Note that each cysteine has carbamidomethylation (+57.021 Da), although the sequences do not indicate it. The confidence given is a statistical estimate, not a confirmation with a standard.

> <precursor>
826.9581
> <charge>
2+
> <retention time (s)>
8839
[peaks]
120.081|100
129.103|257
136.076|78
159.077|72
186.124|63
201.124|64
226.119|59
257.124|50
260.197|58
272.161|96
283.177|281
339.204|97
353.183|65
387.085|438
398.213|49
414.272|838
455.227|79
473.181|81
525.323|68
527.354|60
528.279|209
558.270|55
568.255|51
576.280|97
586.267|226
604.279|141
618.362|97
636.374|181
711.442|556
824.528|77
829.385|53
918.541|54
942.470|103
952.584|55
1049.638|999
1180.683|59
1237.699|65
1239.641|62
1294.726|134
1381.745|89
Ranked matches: {"TGLSGGMPGALPSLPGKI": "very strong, 99%"}
PTMs: none; Monoisotopic mass: 1651.8967 Da; Precursor mass error: +3.0 ppm; Intensity explained: 72%; Measured neutral mass: 1651.902 Da
Assigned peaks:
159.077 → b2
186.124 → int. GK
201.124 → int. LS
226.119 → int. PGA
260.197 → y2
272.161 → b3
283.177 → int. PGK
339.204 → int. PGAL
414.272 → y4
455.227 → b6-H2O
525.323 → y11²⁺
527.354 → y5
576.280 → a7
586.267 → b7-H2O
604.279 → b7
711.442 → y7
824.528 → y8
829.385 → b10
942.470 → b11
952.584 → y10
1049.638 → y11
1180.683 → y12
1237.699 → y13
1239.641 → b14
1294.726 → y14
1381.745 → y15

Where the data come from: Species sampled: Homo sapiens. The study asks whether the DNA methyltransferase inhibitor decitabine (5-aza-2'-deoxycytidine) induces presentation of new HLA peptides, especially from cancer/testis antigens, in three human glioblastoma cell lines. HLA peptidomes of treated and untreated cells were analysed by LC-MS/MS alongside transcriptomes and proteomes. Recorded for this sample: material: glioblastoma cell line cells. Fragmentation mode: HCD.